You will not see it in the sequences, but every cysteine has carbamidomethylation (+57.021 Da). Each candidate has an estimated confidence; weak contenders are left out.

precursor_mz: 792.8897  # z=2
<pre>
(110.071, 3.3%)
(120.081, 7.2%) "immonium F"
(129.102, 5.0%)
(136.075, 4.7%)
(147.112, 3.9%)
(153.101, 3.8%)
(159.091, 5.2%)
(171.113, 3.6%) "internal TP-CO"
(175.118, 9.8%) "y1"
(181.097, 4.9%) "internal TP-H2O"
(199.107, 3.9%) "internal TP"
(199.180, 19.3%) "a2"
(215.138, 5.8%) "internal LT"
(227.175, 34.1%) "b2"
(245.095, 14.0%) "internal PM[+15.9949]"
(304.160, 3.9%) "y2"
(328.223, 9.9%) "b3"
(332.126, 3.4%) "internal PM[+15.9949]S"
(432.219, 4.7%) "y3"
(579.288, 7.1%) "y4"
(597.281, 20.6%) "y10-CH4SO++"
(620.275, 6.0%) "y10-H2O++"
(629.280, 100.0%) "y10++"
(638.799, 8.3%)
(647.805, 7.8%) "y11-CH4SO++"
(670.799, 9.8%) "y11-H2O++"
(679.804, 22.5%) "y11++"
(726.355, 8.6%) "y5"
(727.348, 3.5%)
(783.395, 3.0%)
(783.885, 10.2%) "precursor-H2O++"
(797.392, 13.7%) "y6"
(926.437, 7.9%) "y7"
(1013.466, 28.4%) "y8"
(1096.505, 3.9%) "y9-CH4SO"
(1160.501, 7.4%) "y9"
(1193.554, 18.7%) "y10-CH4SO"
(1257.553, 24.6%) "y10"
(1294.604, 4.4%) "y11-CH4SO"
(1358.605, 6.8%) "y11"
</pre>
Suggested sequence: ILTPM[+15.9949]SEAFFQER
Est. probability: 99%
PTMs: oxidation on M5 | Monoisotopic mass: 1583.7654 Da | Precursor mass error: -0.3 ppm | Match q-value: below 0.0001 | Organism: Marchantia polymorpha

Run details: The sample originates from Marchantia polymorpha. Recorded for this sample: run type: fraction series; material: thallus with rhizoids; pooled conditions: Tak-1, Tak-2, Mpfer-1, Mpmri-1; extract: strong cation exchange fractionation; fraction: SCX fraction 8. Enzyme used for proteolysis: trypsin. Acquired on Q Exactive Plus with HCD.